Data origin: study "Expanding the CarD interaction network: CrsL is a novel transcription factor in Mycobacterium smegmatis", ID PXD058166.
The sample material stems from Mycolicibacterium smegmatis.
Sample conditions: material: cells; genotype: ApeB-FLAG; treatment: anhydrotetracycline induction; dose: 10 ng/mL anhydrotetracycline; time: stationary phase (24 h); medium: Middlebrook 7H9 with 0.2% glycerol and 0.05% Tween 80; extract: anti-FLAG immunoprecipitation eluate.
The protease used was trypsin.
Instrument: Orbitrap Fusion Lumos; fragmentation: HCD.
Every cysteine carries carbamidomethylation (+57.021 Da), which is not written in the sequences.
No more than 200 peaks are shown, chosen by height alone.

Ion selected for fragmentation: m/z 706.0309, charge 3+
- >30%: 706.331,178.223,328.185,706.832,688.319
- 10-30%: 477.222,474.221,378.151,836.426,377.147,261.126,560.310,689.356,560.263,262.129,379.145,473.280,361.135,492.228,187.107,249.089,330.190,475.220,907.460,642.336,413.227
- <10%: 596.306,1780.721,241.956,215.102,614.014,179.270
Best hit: LAGPDDLPVVTMAFESGAIGR
ID confidence: 0.90
Theoretical neutral mass: 2115.0670 Da
Intensity explained: 12%
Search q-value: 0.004
Protein match: Sensor histidine kinase PdtaS (pdtaS, A0QTP6)
Taxon: Mycolicibacterium smegmatis
Measured neutral mass: 2115.071 Da
Explained peaks:
473.280 y5
560.310 y6
689.356 y7
836.426 y8
907.460 y9